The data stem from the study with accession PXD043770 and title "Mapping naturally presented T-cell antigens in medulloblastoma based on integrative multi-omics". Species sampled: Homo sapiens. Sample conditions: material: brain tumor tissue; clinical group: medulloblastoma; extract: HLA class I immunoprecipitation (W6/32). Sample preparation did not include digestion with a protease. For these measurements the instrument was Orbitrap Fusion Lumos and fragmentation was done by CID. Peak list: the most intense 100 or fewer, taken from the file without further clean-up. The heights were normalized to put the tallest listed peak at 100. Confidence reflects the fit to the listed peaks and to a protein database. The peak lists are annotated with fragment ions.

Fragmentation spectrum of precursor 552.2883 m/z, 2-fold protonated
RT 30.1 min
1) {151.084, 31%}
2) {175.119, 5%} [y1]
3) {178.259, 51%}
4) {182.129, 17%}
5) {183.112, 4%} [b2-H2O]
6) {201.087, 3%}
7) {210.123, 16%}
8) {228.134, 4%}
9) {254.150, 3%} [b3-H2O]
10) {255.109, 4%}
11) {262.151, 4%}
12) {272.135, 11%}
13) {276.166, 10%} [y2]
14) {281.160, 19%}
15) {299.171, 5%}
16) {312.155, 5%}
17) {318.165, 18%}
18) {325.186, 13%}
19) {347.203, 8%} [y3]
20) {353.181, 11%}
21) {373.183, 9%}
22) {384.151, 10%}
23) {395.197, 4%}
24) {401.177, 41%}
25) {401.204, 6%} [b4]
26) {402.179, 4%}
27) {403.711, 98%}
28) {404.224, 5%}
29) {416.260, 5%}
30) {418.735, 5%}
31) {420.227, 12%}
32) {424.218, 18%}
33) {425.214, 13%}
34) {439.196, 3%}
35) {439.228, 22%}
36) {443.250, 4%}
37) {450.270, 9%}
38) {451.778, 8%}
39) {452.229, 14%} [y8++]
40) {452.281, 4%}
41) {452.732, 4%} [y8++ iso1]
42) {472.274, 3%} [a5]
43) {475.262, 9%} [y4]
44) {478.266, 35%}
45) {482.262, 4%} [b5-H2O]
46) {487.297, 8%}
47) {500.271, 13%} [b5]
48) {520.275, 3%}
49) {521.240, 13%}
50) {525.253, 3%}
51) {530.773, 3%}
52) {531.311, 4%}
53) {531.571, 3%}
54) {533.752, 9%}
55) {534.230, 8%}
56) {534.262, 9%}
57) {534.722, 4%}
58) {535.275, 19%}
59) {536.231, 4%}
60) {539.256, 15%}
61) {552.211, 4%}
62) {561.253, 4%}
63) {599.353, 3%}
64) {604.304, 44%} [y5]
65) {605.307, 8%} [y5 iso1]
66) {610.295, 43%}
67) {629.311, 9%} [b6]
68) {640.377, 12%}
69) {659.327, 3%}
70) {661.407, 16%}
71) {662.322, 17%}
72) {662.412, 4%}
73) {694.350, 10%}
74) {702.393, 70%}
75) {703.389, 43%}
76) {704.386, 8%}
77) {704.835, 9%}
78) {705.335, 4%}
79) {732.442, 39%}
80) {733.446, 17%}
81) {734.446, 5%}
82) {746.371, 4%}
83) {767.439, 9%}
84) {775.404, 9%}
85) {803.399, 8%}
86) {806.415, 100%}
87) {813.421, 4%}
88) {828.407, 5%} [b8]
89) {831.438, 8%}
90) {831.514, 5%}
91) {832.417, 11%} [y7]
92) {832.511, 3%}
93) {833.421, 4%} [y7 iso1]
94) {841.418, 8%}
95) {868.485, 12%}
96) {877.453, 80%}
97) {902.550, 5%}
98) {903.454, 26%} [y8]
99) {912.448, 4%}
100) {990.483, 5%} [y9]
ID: LSAEVEQATR [fairly high, 90%]
Mods: none | Chemical formula: C45H78N14O18 | Theoretical neutral mass: 1102.5619 Da | Error: +0.2 ppm | Matched intensity: 14% | Bonds covered: 9 of 9 | Organism: Homo sapiens | Stretches of unproven order: none